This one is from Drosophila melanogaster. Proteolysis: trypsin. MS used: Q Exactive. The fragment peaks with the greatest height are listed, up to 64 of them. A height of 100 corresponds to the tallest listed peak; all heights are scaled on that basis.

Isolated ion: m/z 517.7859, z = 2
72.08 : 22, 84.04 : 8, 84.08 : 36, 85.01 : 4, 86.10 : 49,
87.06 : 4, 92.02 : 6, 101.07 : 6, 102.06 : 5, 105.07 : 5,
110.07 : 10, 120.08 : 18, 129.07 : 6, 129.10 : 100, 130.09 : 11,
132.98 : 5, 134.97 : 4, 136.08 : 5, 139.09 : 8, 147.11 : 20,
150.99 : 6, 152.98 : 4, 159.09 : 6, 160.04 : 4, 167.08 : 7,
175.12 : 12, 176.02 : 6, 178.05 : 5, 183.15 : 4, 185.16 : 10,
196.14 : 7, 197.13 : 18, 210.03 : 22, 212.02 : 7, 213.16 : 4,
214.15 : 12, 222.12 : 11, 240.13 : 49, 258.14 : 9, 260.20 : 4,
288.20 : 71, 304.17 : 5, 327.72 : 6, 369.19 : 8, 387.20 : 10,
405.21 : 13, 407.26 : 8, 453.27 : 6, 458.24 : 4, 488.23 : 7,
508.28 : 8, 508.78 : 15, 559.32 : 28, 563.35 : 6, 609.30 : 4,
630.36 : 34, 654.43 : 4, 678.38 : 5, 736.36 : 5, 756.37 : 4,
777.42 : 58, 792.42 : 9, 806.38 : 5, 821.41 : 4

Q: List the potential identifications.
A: EKFAGVDIR
Est. probability: 99%

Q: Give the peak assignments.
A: 72.08: Imm-V | 84.04: Imm-E-H2O | 84.08: Imm-K-NH3 | 86.10: Imm-L/I | 101.07: int AG-CO | 102.06: a1 | 120.08: Imm-F | 129.07: int AG | 175.12: y1 | 240.13: b2-H2O | 258.14: b2 | 288.20: y2 | 387.20: b3-H2O | 405.21: b3 | 453.27: y8++ | 458.24: b4-H2O | 508.78: precursor-H2O++ | 559.32: y5 | 630.36: y6 | 777.42: y7

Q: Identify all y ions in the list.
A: y1, y2, y5, y6, y7 and y8.